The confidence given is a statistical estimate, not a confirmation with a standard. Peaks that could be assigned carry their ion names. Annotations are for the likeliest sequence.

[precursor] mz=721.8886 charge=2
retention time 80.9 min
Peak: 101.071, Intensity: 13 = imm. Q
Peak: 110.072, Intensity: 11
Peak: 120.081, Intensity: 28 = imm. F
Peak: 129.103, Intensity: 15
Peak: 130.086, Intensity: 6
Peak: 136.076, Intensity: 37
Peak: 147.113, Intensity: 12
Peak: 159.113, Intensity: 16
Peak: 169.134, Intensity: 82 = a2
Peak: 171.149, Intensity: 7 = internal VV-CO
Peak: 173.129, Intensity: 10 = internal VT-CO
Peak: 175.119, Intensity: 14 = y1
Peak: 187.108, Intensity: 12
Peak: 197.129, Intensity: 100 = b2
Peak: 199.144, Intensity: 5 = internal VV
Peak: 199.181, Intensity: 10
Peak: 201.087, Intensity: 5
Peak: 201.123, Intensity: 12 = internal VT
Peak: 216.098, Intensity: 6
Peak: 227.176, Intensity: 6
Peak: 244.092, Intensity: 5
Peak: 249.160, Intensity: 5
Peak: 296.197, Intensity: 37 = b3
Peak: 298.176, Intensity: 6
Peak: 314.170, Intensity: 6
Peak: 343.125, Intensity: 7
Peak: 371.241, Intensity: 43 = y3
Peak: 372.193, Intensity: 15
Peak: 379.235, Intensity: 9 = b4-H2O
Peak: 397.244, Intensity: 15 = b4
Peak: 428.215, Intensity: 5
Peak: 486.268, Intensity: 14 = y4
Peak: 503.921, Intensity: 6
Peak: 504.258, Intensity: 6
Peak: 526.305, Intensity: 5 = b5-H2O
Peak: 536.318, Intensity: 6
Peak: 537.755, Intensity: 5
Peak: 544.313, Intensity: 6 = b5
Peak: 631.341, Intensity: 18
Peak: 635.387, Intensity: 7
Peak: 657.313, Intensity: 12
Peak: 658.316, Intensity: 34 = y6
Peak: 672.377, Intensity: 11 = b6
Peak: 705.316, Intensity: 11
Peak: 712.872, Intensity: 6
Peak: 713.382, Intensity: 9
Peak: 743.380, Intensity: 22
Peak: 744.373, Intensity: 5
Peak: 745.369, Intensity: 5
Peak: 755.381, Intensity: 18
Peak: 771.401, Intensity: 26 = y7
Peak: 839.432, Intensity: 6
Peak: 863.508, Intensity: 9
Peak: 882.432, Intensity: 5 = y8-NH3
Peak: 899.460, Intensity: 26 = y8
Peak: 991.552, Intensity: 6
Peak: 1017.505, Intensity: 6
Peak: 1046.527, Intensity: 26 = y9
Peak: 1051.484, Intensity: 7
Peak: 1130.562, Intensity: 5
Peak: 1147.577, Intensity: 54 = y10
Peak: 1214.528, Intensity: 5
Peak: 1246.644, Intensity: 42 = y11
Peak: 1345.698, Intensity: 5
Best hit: PVVTFQLGDDPVR [99%]
Modified residues: none
Molecular formula: C65H103N17O20
Calculated mass: 1441.7565 Da
Precursor mass error: +4.2 ppm
Taxon: Pristionchus pacificus
Stretches of unproven order: P1-V2, G8-D9, P11-V12

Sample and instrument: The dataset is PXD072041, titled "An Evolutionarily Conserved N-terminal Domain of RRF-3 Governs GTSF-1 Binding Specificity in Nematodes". Organisms in this study: Caenorhabditis briggsae and Pristionchus pacificus. Recorded for this sample: material: whole animals (gravid adults); genotype: wild type; treatment: IgG control (rabbit IgG); time: adult; extract: immunoprecipitation. Enzymatic digestion was performed using trypsin. Fragmentation by HCD; spectra measured on Q Exactive Plus.